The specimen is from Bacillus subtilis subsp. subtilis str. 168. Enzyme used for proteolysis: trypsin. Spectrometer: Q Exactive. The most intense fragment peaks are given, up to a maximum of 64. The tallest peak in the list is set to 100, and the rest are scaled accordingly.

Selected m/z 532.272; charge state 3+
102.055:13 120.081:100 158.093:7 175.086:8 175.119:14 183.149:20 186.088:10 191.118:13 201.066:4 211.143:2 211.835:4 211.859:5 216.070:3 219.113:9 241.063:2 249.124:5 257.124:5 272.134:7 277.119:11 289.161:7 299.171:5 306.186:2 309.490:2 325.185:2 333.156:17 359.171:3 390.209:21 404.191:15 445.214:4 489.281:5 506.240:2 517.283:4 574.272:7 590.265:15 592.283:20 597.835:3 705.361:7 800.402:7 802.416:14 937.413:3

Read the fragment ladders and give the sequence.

Precursor at m/z 532.272 and 3+, hence neutral mass 1593.794 Da.

Series: y; read from: C-terminus; start: water plus a proton (19.018):
y1 175.119: +156.101 = R
y2 289.161: +114.042 = N
y3 390.209: +101.048 = T
y? 592.283: +202.074 = a gap that may be A + M, or C + V, or D + S (this step gives no order)
y? 705.361: +113.078 = L/I
y? 802.416: +97.055 = P
Taking the last y ion from MH+ leaves 792.39 = a gap, not read here

Start at 1.007 (a proton) and follow the b series from the N-terminus:
b2 219.113: +218.106 = a gap that may be A + F (this step gives no order)
b3 333.156: +114.043 = N
b4 404.191: +71.035 = A
b5 517.283: +113.092 = L/I

The complement of y 802.416 lies 276.11 from b 517.283: a gap that may be E + F (this step gives no order)

These steps get as far as [218.106]NAL[276.11]PL[202.074]TNR, leaving the gaps open. Each L may be isoleucine.

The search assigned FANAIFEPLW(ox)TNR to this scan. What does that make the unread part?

FA accounts for the 218.106 gap (calc. 218.106).
FE accounts for the 276.11 gap (calc. 276.111).
W(ox) accounts for the 202.074 gap (calc. 202.074).
The whole peptide comes to 1593.794 Da, against 1593.794 measured.

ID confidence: 90%
Fragment ions:
ion	m/z
imm E	102.055
imm F	120.081
y1-NH3	158.093
y1	175.119
int(PL-CO)	183.149
int(AN)	186.088
a2	191.118
int(PL)	211.143
b2	219.113
int(FE-CO)	249.124
int(ANA)	257.124
y2-NH3	272.134
int(FE)	277.119
y2	289.161
int(NAI)	299.171
b3	333.156
y3	390.209
b4	404.191
a5	489.281
b5	517.283
y4-H2O	574.272
y4	592.283
y5	705.361
y6	802.416